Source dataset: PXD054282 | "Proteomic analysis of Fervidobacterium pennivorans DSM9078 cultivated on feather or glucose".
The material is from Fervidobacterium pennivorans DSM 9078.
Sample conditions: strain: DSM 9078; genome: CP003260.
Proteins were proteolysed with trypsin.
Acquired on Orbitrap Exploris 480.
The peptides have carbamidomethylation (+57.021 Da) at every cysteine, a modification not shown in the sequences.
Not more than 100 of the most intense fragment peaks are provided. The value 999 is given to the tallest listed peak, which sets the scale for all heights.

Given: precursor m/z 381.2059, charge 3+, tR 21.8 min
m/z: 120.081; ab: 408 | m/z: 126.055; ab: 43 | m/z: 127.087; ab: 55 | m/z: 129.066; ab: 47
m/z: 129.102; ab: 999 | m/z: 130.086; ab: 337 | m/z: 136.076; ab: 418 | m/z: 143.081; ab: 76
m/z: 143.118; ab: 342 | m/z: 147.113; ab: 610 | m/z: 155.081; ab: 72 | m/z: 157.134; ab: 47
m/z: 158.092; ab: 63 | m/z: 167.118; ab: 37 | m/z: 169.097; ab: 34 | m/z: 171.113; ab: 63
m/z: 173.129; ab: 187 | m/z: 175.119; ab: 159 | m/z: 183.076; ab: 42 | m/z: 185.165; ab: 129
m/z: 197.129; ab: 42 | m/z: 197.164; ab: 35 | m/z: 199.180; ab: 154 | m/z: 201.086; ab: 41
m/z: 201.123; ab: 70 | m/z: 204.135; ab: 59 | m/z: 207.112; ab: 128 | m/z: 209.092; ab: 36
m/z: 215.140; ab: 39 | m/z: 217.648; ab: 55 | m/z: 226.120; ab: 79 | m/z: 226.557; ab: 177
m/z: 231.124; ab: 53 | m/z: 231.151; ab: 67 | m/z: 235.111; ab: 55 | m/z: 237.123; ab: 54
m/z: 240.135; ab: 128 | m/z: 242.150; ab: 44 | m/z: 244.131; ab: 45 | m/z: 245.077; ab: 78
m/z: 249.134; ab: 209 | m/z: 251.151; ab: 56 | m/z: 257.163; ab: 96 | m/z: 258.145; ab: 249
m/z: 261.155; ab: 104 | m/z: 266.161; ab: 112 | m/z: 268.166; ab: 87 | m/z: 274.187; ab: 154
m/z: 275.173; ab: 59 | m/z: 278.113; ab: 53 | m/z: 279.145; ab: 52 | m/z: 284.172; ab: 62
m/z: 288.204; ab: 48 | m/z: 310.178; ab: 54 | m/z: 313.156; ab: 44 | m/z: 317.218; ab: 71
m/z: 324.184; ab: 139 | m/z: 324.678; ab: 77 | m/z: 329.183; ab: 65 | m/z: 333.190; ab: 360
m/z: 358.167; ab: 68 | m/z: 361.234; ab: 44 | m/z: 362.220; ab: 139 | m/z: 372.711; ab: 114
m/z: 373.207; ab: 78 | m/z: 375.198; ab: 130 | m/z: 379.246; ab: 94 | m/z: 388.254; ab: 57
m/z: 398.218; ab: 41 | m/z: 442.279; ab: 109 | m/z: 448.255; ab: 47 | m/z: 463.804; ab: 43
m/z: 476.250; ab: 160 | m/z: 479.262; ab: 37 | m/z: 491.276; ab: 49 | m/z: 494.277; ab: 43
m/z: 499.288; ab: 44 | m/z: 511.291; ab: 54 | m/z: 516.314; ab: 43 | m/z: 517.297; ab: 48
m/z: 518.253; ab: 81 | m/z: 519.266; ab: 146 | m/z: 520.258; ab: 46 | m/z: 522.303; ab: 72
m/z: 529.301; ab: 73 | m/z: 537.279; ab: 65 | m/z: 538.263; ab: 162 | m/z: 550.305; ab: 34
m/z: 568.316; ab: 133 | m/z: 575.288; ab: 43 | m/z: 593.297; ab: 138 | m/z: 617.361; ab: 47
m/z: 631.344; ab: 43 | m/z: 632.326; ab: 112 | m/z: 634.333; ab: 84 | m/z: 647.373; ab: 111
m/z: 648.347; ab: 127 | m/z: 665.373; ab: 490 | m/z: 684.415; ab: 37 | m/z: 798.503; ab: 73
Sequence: KHLMDELQK [99%]
Elemental formula: C49H84N14O15S
Error: -0.2 ppm
Intensity explained: 30%
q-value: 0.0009
Protein match: Signal recognition particle receptor FtsY (ftsY, H9UEZ5)
Species: Fervidobacterium pennivorans
Neutral mass: 1140.596 Da
Order not shown by the fragments: K1-H2
Peak annotations: 129.10 -> y1-H2O, 130.09 -> y1-NH3, 147.11 -> y1, 249.13 -> b2-NH3, 257.16 -> y2-H2O, 258.15 -> y2-NH3, 266.16 -> b2, 275.17 -> y2, 313.16 -> b5++, 361.23 -> b3-H2O, 362.22 -> b3-NH3, 375.20 -> precursor-H2O+++, 379.25 -> b3, 388.25 -> y3, 499.29 -> y4-H2O, 517.30 -> y4, 632.33 -> y5